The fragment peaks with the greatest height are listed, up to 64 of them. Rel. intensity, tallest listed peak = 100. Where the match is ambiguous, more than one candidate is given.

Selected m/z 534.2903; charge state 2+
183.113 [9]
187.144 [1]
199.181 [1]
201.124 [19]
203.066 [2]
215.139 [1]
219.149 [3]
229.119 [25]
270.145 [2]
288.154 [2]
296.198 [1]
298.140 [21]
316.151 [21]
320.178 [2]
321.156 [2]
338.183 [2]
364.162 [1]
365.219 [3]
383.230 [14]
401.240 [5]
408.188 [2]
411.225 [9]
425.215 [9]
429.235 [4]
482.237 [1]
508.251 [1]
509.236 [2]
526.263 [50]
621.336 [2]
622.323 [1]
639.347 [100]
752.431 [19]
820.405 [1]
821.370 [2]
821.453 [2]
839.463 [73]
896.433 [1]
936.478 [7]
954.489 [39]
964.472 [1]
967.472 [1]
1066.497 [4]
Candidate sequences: {"LDSIITSYR": 0.99}
Formula: C47H78N12O16
Precursor mass error: +0.2 ppm
From protein: Pyruvate dehydrogenase E1 component subunit alpha, mitochondrial (PDA1, P16387)
Protein's organism: Saccharomyces cerevisiae
Precursor neutral mass: 1066.566 Da
Residues whose order the peaks leave open: Y8-R9
Peaks accounted for:
internal-IT-CO 187.14
a2 201.12
internal-DS 203.07
internal-IT 215.14
b2 229.12
a3 288.15
b3-H2O 298.14
b3 316.15
y5^2 320.18
y2-NH3 321.16
y2 338.18
a4 401.24
y3-NH3 408.19
b4-H2O 411.23
y3 425.22
b4 429.24
y4-H2O 508.25
y4-NH3 509.24
y4 526.26
y5-H2O 621.34
y5-NH3 622.32
y5 639.35
y6 752.43
y7-H2O 821.45
y7 839.46
y8-H2O 936.48
y8 954.49

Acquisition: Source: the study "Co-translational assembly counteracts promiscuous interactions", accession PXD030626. Sample organism: Saccharomyces cerevisiae. Strep-Tactin affinity pull-down eluates reduced (TCEP), alkylated (IAA), S-trap tryptic digestion, OASIS desalting; nano-LC C18 (50 cm) 90 min gradient, data-dependent HCD on Orbitrap Fusion Lumos. Recorded for this sample: material: affinity pull-down eluate. The proteins had been digested by trypsin. Measurements were performed with Orbitrap Fusion Lumos as the instrument. Charge deconvolution was applied to those fragments whose charge was readable.